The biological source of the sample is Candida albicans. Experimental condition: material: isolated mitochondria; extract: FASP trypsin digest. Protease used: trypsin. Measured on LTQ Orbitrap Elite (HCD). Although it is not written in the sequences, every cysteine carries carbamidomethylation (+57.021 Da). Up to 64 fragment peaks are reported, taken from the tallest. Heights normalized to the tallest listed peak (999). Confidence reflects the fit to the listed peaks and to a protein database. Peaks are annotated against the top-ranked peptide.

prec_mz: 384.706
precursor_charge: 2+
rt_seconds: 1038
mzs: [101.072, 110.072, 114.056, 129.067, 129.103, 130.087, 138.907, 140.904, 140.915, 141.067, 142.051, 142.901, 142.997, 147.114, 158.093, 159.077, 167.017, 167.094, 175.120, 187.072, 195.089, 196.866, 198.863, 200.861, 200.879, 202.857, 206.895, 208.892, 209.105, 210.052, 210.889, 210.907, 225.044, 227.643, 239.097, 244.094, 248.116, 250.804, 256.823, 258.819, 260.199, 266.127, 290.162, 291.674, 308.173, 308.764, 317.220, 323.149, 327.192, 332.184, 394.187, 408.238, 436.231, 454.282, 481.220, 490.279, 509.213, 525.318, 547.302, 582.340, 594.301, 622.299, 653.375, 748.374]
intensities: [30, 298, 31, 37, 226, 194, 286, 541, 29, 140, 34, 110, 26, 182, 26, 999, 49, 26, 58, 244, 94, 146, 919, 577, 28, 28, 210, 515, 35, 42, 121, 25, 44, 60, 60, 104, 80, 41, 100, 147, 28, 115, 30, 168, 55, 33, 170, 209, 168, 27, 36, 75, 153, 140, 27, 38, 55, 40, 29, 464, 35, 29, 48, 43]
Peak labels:
147.114	y1 +K
260.199	y2 +L
317.220	y3 +G
454.282	y4 +H
227.643	y4^2+
525.318	y5 +A
582.340	y6 +G
291.674	y6^2+
653.375	y7 +A
327.192	y7^2+
187.072	b2 +DA
244.094	b3 +G
509.213	b6 +AHG
622.299	b7 +L
129.103	y1-H2O
130.087	y1-NH3
159.077	a2
481.220	a6
594.301	a7
266.127	GAH internal
308.173	HGL internal
323.149	GAHG internal
110.072	imm H
Leading candidate: DAGAHGLK
Posterior probability: 0.99
Also possible: n/a
PTMs: none
Calculated mass: 767.3926 Da
Protein: Aconitate hydratase, mitochondrial (ACO1, P82611)
Position in protein: 400-407
Organism: Candida albicans